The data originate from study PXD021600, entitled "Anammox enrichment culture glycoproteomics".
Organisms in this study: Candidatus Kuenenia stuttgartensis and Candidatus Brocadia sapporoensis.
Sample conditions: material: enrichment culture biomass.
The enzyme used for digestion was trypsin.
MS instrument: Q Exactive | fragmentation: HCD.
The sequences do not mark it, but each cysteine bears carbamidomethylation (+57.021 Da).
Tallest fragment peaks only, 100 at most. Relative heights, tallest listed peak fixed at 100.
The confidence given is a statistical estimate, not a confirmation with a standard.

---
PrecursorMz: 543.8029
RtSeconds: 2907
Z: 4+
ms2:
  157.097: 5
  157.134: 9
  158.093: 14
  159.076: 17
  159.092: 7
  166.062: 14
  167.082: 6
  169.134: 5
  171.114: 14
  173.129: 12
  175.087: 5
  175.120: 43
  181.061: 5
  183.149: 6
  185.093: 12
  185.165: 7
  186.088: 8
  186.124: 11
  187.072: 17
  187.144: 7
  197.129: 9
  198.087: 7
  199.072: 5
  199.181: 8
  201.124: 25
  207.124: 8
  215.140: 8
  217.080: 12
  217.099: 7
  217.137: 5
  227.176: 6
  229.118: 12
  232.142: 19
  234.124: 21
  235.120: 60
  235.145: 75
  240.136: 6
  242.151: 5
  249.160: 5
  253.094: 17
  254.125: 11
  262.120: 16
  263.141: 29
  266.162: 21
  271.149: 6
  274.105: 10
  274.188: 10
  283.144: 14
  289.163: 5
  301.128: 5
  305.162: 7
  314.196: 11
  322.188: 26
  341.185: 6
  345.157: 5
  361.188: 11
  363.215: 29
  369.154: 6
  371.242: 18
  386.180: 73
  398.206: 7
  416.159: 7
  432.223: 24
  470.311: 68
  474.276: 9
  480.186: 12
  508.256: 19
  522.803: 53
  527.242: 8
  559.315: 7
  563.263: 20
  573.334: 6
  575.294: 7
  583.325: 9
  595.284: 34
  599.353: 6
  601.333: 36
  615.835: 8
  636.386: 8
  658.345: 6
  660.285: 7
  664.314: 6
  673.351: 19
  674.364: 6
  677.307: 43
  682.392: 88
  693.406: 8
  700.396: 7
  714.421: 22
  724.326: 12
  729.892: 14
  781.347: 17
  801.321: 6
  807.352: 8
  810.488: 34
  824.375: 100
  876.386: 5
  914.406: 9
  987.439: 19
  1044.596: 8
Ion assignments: {"y_1": 175.120, "y_2": 274.188, "y_3": 371.242, "y_4": 470.311, "y_6": 682.392, "y_7": 810.488, "y_8++": 474.276, "y_9": 1044.596, "y_9++": 522.803, "y_11++": 615.835, "y_12++": 673.351, "y_13++": 729.892, "b_2": 186.124, "b_7": 601.333, "b_8": 714.421, "y_1-NH3": 158.093, "b_7-H2O": 583.325, "a_7": 573.334, "internal KPD": 341.185, "internal PHK": 363.215, "internal PHKPD": 575.294, "internal PHKPDV": 674.364}
Best match: GKGLSSAIIDADPHKPDVPVR, very strong, 99%
Chemical formula: C95H158N28O30
Calculated mass: 2171.1699 Da
Explained intensity: 31%
Cleavages seen: 13 of 20
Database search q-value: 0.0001
Protein match: 2,3-bisphosphoglycerate-independent phosphoglycerate mutase 1 (apgM1, Q1Q1J1)
Protein positions: 153-173
Protein's organism: Kuenenia stuttgartiensis
Neutral mass: 2171.182 Da
Order taken from the database: G1-K2, G3-A7, A11-D12, P16-D17
Apparently also in the isolation window: IGAYHDGEAYGGTTGESGEFR, charge 4, m/z 544.24; its peaks: b_2 171.114, b_3 242.151, y_2 322.188, y_4 508.256, y_5 595.284, y_6 724.326, y_7 781.347, b_9 914.406